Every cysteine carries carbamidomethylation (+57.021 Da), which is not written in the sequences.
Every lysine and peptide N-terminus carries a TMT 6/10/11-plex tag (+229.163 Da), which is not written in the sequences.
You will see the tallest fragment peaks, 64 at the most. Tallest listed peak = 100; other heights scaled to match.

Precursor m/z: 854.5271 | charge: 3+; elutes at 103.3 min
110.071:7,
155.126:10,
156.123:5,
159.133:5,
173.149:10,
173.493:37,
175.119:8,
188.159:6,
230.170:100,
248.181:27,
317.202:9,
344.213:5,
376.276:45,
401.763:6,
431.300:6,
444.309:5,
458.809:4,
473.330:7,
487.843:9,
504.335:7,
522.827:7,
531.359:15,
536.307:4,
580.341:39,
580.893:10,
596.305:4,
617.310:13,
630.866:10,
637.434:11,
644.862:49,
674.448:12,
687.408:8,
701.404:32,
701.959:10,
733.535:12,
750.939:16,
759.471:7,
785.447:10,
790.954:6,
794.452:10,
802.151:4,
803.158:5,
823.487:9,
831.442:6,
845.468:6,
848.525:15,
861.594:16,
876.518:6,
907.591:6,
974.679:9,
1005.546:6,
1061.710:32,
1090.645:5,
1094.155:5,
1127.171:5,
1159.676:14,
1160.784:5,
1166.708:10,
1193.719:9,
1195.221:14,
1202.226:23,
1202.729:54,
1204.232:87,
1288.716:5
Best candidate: SKQLEDELVSLQKK
Conf.: 0.99
PTMs: only the fixed ones; Chemical formula: C103[13C]16H205N23[15N]4O33; Calculated monoisotopic mass: 2560.5611 Da; Mass error: -0.6 ppm; Intensity explained: 52%; Bonds covered: 11 of 13; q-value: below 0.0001
Interpreted peaks:
mz,ion
376.276,y1
733.535,y2
861.594,y3
431.300,y3++
974.679,y4
487.843,y4++
1061.710,y5
531.359,y5++
1160.784,y6
580.893,y6++
637.434,y7++
701.959,y8++
759.471,y9++
317.202,b1
401.763,b3++
522.827,b5++
1159.676,b6
580.341,b6++
1288.716,b7
644.862,b7++
701.404,b8++
750.939,b9++
794.452,b10++
785.447,b10-H2O++
848.525,prec-H2O+++
230.170,cleaved tag

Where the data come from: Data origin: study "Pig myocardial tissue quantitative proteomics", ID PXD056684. In terms of species, the sample is from Sus scrofa domesticus. Sample conditions: strain: Large White; material: myocardial tissue. Protease for the digest: trypsin. The instrument in this experiment was Orbitrap Fusion; ions were fragmented by HCD.